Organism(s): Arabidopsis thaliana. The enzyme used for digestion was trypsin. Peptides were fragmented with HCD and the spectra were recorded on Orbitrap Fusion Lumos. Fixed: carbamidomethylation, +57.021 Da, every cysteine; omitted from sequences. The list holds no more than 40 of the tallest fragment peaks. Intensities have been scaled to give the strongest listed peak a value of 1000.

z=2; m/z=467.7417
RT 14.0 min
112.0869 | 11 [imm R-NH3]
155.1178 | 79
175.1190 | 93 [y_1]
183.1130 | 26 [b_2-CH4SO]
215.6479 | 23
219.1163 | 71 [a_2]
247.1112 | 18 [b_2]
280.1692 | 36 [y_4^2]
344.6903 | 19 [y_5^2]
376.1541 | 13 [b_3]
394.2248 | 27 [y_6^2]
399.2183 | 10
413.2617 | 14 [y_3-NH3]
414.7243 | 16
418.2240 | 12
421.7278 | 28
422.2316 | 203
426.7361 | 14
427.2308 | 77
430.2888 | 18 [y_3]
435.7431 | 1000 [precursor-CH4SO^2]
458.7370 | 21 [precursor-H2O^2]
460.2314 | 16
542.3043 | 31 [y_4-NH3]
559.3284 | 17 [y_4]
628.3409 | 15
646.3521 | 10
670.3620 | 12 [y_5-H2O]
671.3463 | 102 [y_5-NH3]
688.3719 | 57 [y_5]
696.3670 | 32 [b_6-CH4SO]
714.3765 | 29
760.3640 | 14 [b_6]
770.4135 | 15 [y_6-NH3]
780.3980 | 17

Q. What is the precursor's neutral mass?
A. 933.469 Da, found by subtracting 1.00728 from the m/z and multiplying the difference by 2.

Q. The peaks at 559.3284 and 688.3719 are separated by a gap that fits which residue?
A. A residue mass of 129.0426, that of glutamate (E), matches the observed gap of 129.0435.

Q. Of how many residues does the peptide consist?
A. 7 residues long.

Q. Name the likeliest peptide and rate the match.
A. M[Oxidation]VEEVRR
How sure: 99%
Other contenders: none in contention